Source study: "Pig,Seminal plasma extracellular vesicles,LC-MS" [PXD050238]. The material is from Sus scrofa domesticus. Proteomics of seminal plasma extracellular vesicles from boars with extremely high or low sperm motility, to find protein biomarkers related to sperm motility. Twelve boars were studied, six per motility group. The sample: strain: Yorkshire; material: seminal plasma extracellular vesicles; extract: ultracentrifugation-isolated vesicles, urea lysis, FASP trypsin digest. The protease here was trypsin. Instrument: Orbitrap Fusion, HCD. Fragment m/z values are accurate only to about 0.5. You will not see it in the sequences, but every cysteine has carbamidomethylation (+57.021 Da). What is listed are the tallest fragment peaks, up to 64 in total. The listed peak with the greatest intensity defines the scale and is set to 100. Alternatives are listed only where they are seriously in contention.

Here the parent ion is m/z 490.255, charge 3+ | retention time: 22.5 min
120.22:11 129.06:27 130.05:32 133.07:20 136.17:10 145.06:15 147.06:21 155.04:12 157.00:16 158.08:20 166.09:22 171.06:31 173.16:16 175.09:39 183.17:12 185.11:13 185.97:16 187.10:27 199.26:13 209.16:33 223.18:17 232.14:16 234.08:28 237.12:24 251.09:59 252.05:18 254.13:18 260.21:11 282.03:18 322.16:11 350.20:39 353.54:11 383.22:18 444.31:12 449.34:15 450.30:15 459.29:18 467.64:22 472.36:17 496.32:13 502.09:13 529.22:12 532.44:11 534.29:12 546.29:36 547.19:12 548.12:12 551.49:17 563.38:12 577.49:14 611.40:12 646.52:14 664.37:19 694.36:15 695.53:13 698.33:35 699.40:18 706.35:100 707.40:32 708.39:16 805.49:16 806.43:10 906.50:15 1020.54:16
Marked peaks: 175.09: y1 | 322.16: y2 | 459.29: y3 | 546.29: y4 | 706.35: y5 | 805.49: y6 | 906.50: y7 | 1020.54: y8 | 251.09: b2 | 350.20: b3 | 449.34: b4 | 563.38: b5 | 664.37: b6 | 158.08: y1-NH3 | 529.22: y4-NH3 | 223.18: a2 | 120.22: imm F | 547.19: y4 iso1 | 707.40: y5 iso1 | 806.43: y6 iso1
Peptide matches:
#1 LHVVNTVCSHFR (prob. 99%)
Chemical formula: C64H101N21O17S; Monoisotopic mass: 1467.7405 Da; Matched intensity: 40%; Bonds covered: 10 of 11; Protein: Chloride intracellular channel protein 3 (CLIC3, A0A287A988); Residues: 181-192; Taxon: Sus scrofa; Neutral mass: 1467.743 Da